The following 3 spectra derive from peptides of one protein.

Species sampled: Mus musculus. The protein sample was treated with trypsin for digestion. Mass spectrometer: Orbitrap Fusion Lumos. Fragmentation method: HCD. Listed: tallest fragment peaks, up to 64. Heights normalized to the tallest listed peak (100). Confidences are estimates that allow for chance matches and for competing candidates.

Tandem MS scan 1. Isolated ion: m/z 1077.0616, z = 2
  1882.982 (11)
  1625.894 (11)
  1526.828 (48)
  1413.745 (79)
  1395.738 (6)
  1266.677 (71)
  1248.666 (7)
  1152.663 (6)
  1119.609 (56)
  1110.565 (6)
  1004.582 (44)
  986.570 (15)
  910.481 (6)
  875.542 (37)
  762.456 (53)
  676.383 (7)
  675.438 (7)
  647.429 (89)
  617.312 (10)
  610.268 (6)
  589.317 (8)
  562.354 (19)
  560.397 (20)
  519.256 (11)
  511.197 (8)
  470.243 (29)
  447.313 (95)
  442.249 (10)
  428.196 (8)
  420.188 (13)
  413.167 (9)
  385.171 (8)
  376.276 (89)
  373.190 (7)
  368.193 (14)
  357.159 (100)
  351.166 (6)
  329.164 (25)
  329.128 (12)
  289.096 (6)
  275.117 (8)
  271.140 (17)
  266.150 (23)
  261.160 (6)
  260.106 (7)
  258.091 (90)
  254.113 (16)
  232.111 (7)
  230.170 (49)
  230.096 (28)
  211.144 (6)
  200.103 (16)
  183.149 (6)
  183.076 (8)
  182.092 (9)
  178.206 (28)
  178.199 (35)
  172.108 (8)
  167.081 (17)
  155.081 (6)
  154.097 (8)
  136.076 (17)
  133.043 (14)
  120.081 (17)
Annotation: 357.159 int. PC(cam)V, 447.313 y2+, 258.091 int. PC(cam), 376.276 y1+, 647.429 y4+, 1413.745 y10+, 1266.677 y9+, 1119.609 y8+, 762.456 y5+, 230.170 whole tag, 1526.828 y11+, 1004.582 y7+, 875.542 y6+, 470.243 int. PC(cam)VL, 230.096 int. PC(cam)-CO, 560.397 y3+, 271.140 b3+, 120.081 immonium F, 254.113 b3-NH3+, 200.103 b2+, 986.570 y7-H2O+, 133.043 immonium C(cam), 368.193 b4+, 329.128 int. APC(cam), 1882.982 y14+, 1625.894 y12+, 617.312 int. PC(cam)VLF, 182.092 b2-H2O+, 511.197 b5-NH3+, 172.108 a2+, 183.076 b2-NH3+, 428.196 int. APC(cam)V, 232.111 int. C(cam)V-CO, 260.106 int. C(cam)V, 1248.666 y9-H2O+, 373.190 int. C(cam)VL, 610.268 b6-NH3+, 351.166 b4-NH3+, 261.160 int. LF, 1395.738 y10-H2O+
Call: QAAPC(cam)VLFFDELDSIAK(tmt) (secure)

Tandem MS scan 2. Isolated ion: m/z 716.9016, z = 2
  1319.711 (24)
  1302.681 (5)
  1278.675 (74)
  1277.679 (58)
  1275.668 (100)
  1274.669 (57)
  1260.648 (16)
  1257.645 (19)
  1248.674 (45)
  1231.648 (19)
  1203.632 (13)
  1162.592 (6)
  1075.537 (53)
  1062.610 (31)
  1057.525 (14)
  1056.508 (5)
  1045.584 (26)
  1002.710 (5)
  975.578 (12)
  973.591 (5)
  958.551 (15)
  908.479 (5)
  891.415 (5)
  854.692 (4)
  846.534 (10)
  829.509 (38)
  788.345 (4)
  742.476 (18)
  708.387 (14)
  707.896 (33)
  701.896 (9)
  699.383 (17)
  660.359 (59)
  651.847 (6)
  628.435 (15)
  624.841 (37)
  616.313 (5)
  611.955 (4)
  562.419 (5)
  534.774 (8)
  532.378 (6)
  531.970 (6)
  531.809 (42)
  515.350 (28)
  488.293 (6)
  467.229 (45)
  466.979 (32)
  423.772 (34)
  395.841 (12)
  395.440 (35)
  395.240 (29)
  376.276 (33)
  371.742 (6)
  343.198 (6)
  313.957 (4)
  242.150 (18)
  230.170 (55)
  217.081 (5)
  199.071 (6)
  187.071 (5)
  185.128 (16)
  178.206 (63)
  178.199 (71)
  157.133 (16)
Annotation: 660.359 y10++, 230.170 whole tag, 1248.674 y9+, 531.809 y7++, 829.509 y5-NH3+, 624.841 y9++, 423.772 y5++, 376.276 y1+, 707.896 prec-H2O++, 1062.610 y7+, 515.350 y2-NH3+, 1045.584 y7-NH3+, 1319.711 y10+, 1231.648 y9-NH3+, 742.476 y4-NH3+, 242.150 b3+, 157.133 a2+, 185.128 b2+, 958.551 y6-NH3+, 628.435 y3-NH3+, 1057.525 b10+, 708.387 prec-NH3++, 975.578 y6+, 846.534 y5+, 651.847 y10-NH3++, 488.293 y6++, 199.071 int. ES-H2O, 532.378 y2+, 187.071 int. GE, 217.081 int. ES, 1302.681 y10-NH3+, 788.345 b8+
Call: LAGESESNLRK(tmt) (secure)

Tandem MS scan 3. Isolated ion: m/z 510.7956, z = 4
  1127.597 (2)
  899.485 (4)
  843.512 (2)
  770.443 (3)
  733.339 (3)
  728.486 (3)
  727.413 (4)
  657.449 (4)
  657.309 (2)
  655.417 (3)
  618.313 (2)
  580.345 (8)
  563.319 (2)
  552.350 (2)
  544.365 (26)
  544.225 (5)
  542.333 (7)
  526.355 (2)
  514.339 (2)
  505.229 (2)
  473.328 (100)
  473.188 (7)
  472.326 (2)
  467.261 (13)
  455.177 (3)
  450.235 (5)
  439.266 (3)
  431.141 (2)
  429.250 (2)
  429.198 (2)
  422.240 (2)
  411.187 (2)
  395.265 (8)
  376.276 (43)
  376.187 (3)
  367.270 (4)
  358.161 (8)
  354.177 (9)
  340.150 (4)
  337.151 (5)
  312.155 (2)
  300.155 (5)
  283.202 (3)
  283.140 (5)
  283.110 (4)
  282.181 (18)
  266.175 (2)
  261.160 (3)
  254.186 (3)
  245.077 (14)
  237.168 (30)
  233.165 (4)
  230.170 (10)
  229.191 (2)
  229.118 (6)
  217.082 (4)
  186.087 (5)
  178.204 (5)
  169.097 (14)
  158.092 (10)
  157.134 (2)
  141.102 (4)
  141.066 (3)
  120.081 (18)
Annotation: 473.328 y2+, 376.276 y1+, 237.168 y2++, 544.365 y3+, 120.081 immonium F, 282.181 int. PAI, 169.097 int. AP, 245.077 int. DE, 467.261 b5+, 230.170 whole tag, 158.092 a2+, 354.177 b4+, 358.161 int. IDE, 580.345 b6+, 395.265 int. PAII, 542.333 int. PAIIF, 473.188 int. DELD, 229.118 int. ID, 337.151 b4-NH3+, 450.235 b5-NH3+, 300.155 int. LDA, 186.087 b2+, 283.140 b3+, 340.150 int. IDE-H2O, 141.102 int. AP-CO, 233.165 int. IF-CO, 217.082 int. DE-CO, 657.449 y4+, 727.413 b7+, 376.187 int. FID, 439.266 a5+, 655.417 int. PAIIFI, 261.160 int. IF, 728.486 y5+, 843.512 y6+, 563.319 b6-NH3+, 505.229 int. FIDE, 552.350 a6+, 526.355 y3-H2O+, 429.198 int. ELDA
Call: NAPAIIFIDELDAIAPK(tmt) (secure)

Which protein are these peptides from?
Transitional endoplasmic reticulum ATPase (Vcp, Q01853).

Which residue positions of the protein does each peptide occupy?
LAGESESNLRK (278-288), NAPAIIFIDELDAIAPK (296-312), QAAPCVLFFDELDSIAK (568-584).

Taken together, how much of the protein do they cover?
6%, that is 45 of 806 residues.